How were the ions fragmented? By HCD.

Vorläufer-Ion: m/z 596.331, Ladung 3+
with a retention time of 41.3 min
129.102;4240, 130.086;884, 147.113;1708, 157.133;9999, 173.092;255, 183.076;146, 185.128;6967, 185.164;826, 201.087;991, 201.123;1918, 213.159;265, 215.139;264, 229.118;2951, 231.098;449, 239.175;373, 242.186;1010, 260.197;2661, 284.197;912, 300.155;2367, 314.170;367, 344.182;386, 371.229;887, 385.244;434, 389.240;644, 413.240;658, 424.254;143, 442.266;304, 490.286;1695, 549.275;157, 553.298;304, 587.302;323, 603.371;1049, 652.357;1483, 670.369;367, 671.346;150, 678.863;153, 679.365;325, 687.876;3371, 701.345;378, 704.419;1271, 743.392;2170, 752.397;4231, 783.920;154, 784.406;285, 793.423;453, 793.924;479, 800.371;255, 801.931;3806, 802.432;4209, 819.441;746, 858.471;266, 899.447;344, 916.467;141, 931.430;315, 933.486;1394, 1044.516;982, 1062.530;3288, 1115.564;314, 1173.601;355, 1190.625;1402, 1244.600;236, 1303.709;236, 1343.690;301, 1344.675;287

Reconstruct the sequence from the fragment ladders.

With m/z 596.331 and charge 3+, the precursor has a neutral mass of 1785.971 Da.

y ions read from the C-terminal end; the starting point is water plus a proton (19.018):
y1 147.113: +128.095 = K
y2 260.197: +113.084 = L/I
y3 389.240: +129.043 = E
y4 490.286: +101.046 = T
y5 603.371: +113.085 = L/I
y6 704.419: +101.048 = T
y7 819.441: +115.022 = D
y8 933.486: +114.045 = N
y9 1062.530: +129.044 = E
y10 1190.625: +128.095 = K
y11 1303.709: +113.084 = L/I
From the final y ion to the full peptide (MH+): 483.27 = an unresolved gap

b series, reading in from the N-terminus, initial value a proton (1.007):
b2 185.128: +184.121 = a gap (could be A + L/I, in either order)
b3 284.197: +99.069 = V
b4 413.240: +129.043 = E

From b 413.240, y 1303.709 and the neutral mass: 71.04 = A

These singly charged ions give only part of the sequence: <gap 184.121>VEALKENDTLTELK. L is written for L/I.

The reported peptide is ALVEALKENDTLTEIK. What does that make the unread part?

Gap 184.121 -> AL (184.121)
Total: 1785.972 Da calculated, 1785.971 Da from the precursor.

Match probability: 99%
Fragment annotation:
m/z 157.133: a2
m/z 185.128: b2
m/z 129.102: y1-H2O
m/z 752.397: y13++
m/z 802.432: y14++ M+1
m/z 801.931: y14++
m/z 687.876: y12++
m/z 1062.530: y9
m/z 229.118: internal VE
m/z 260.197: y2
m/z 300.155: internal VEA
m/z 743.392: y13-H2O++
m/z 201.123: internal VE-CO
m/z 147.113: y1
m/z 490.286: y4
m/z 652.357: y11++
m/z 1190.625: y10
m/z 933.486: y8
m/z 704.419: y6
m/z 603.371: y5
m/z 242.186: y2-H2O
m/z 201.087: internal EA
m/z 1044.516: y9-H2O
m/z 284.197: b3
m/z 371.229: y3-H2O
m/z 130.086: y1-NH3
m/z 185.164: internal LV-CO
m/z 819.441: y7
m/z 413.240: b4
m/z 389.240: y3
m/z 793.924: y14-NH3++ M+1
m/z 793.423: y14-NH3++
m/z 231.098: internal TE
m/z 385.244: a4
m/z 344.182: internal LTE
m/z 314.170: internal EAL
m/z 1173.601: y10-NH3
m/z 679.365: y12-NH3++
m/z 587.302: y10-NH3++
m/z 442.266: internal EALK
m/z 858.471: y15++
m/z 213.159: internal LV
m/z 215.139: internal TL
m/z 173.092: internal EA-CO
m/z 1303.709: y11
m/z 183.076: internal EA-H2O
m/z 916.467: y8-NH3